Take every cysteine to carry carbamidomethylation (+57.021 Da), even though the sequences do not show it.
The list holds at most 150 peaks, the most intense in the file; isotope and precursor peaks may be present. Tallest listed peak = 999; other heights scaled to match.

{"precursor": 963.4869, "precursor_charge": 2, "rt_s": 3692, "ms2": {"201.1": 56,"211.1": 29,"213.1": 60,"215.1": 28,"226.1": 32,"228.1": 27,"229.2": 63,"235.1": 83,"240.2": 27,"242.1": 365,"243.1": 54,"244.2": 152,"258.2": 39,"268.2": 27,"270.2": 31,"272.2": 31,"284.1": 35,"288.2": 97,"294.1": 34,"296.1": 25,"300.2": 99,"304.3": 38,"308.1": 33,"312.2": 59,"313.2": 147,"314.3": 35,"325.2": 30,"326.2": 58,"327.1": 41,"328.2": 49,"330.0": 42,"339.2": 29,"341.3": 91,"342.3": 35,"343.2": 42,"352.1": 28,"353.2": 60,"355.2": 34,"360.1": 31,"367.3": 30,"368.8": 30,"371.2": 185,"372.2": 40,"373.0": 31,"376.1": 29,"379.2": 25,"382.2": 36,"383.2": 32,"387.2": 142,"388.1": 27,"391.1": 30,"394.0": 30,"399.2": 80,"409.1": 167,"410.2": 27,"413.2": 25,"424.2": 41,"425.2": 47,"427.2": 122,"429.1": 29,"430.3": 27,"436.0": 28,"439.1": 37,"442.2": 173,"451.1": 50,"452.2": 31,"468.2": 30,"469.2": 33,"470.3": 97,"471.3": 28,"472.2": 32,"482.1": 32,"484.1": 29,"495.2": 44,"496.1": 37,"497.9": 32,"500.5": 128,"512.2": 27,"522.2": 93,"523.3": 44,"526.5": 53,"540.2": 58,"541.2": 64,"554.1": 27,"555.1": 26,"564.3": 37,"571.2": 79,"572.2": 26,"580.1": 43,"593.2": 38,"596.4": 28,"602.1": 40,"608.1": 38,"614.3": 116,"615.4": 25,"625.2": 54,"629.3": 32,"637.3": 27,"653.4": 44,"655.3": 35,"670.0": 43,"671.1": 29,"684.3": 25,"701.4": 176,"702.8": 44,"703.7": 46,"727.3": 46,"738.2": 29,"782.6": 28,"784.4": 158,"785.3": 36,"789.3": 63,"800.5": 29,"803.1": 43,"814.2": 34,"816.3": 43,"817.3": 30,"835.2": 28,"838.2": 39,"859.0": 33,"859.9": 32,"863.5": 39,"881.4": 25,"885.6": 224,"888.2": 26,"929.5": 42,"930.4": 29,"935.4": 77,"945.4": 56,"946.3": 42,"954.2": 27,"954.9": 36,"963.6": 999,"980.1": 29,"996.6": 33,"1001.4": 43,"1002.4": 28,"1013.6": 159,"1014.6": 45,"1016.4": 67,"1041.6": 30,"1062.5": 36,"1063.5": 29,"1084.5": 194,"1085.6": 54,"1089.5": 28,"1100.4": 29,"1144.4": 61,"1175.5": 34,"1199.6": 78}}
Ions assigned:
y2 +ER 304.3
y4 +FI 564.3
y5 +H 701.4
y6 +D 816.3
y7 +E 945.4
y8 +A 1016.4
y9 +Q 1144.4
y10²⁺ +E 637.3
b2 +DP 213.1
b3 +L 326.2
b4 +T 427.2
b5 +I 540.2
b6 +I 653.4
b7 +E 782.6
y5-NH3 684.3
b3-H2O 308.1
b4-H2O 409.1
b5-H2O 522.2
a5 512.2
b4-H2O M+1 410.2
b5-H2O M+1 523.3
y7 M+1 946.3
Proposed peptide: DPLTIIEQAEDHFIER [0.99]
PTMs: none
Formula: C85H132N22O29
Calculated mass: 1924.9531 Da
Explained intensity: 15%
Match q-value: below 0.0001
From protein: Putative HTH-type transcriptional regulator YvaV (yvaV, C0SPB8)
Protein positions: 4-19
Species: Bacillus subtilis

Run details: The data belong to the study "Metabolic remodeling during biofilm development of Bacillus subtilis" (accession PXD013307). Organism of origin: Bacillus subtilis subsp. subtilis NCIB 3610 = ATCC 6051 = DSM 10. Experimental condition: strain: NCIB 3610; material: pellicle biofilm cells; time: 28 h. Proteolysis: trypsin. Fragmentation type: HCD. Fragment masses are of low resolution, good to about 0.5 m/z.